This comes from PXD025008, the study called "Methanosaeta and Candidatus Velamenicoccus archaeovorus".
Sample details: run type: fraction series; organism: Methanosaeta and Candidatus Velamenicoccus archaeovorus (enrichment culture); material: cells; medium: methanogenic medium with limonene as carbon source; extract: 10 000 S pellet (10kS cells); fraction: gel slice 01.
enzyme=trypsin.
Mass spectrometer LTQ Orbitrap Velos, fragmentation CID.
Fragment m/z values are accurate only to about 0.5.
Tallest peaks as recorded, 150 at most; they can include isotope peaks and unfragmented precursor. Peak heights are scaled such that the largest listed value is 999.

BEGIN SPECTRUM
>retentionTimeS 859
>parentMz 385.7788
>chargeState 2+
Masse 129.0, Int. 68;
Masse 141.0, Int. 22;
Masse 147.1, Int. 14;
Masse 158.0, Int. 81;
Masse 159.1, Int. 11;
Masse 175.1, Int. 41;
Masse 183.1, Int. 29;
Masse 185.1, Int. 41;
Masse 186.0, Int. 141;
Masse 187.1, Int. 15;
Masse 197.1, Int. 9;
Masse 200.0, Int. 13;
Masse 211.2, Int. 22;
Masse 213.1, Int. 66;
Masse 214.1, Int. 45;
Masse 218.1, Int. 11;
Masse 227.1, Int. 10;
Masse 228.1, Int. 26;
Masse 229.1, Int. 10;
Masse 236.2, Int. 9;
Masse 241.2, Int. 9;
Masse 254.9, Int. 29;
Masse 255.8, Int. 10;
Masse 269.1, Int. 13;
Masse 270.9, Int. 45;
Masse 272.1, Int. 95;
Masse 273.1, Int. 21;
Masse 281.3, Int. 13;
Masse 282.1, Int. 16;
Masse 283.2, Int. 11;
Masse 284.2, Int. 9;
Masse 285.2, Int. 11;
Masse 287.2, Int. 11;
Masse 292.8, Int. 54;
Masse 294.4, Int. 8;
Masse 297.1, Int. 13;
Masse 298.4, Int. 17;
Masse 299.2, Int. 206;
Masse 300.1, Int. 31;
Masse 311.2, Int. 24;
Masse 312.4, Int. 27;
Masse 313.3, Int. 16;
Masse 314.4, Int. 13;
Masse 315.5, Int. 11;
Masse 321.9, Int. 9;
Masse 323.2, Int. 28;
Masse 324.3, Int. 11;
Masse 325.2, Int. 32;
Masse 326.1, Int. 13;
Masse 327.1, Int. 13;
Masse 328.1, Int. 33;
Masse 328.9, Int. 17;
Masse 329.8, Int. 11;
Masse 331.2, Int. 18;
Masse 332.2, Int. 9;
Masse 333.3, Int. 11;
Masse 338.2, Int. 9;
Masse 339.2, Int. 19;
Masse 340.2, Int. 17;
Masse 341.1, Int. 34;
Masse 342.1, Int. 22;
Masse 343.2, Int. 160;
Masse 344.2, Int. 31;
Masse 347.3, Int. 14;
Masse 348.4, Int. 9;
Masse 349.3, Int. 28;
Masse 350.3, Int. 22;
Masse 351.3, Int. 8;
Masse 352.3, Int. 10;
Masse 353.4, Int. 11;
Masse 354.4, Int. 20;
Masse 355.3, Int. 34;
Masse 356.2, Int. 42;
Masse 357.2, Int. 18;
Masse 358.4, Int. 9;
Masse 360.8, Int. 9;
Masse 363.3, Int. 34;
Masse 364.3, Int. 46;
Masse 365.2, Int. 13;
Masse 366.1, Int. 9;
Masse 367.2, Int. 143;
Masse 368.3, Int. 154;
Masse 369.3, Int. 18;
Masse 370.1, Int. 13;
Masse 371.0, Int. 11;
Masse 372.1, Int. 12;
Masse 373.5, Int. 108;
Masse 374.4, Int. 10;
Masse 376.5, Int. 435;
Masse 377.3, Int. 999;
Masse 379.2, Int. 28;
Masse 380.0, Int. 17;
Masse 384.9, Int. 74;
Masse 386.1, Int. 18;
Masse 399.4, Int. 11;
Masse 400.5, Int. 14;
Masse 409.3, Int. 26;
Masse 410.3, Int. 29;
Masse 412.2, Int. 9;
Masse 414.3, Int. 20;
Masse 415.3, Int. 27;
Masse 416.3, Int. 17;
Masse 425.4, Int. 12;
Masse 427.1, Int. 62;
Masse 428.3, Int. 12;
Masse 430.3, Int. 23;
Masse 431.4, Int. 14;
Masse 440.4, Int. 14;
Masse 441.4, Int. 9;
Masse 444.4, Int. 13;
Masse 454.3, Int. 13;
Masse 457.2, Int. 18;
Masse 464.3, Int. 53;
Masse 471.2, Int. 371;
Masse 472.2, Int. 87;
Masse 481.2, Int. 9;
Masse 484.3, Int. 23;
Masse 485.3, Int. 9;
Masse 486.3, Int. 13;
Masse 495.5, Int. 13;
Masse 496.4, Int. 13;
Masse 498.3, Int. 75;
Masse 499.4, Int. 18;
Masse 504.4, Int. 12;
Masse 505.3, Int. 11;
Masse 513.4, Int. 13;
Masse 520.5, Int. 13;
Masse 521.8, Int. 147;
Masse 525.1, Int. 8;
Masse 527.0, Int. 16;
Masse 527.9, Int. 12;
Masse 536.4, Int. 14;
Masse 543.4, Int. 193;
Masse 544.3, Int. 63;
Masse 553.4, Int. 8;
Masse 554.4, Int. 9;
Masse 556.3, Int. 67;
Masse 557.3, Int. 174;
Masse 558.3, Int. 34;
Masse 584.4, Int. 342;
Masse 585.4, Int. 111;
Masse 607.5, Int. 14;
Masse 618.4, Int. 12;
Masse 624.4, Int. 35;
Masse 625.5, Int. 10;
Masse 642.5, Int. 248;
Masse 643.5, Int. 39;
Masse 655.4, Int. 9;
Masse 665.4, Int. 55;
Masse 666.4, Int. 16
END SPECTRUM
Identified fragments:
ion	m/z
y4	430.3
y5	543.4
y5++	272.1
y6	642.5
b2	228.1
b2-NH3	211.2
b3-H2O	323.2
precursor-H2O++	376.5
y5 13C	544.3
y6 13C	643.5
Top candidate: KVIVLAK (highly likely)
PTMs: none; Matched intensity: 17%